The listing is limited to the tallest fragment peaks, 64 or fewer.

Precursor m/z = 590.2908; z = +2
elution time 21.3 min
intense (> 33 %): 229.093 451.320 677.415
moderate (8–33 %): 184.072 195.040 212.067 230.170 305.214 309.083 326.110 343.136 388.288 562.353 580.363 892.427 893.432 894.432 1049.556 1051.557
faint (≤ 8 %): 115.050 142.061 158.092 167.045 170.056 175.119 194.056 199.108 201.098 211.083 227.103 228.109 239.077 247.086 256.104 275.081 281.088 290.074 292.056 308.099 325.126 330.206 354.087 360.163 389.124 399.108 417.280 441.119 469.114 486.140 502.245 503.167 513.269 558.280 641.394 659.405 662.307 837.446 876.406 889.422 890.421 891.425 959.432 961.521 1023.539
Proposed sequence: NNNC[Carbamidomethyl]PEK[TMTpro] - 99%
Modified residues: carbamidomethylation on C4 and a TMTpro tag on K7; Chemical formula: C41[13C]7H79N13[15N]2O17S; Monoisotopic mass: 1178.5675 Da; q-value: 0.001; From protein: Collagen alpha-2(VI) chain (Col6a2, Q02788); Organism: Mus musculus; Residues whose order the peaks leave open: none
Fragment matches: 677.415 is y3; 451.320 is y1; 229.093 is b2; 580.363 is y2; 212.067 is b2-NH3; 326.110 is b3-NH3; 343.136 is b3; 562.353 is y2-H2O; 305.214 is intact tag; 837.446 is y4; 211.083 is b2-H2O; 325.126 is b3-H2O; 275.081 is int NC[Carbamidomethyl]; 486.140 is b4-NH3; 201.098 is a2; 503.167 is b4; 199.108 is int PE-CO; 227.103 is int PE; 659.405 is y3-H2O; 247.086 is int NC[Carbamidomethyl]-CO; 389.124 is int NNC[Carbamidomethyl]

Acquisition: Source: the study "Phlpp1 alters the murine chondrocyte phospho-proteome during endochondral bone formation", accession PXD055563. Source organism: Mus musculus. Experimental condition: material: chondrocytes; extract: total protein (unenriched); fraction: 08. Proteolysis was carried out with trypsin. The instrument used was Orbitrap Fusion Lumos.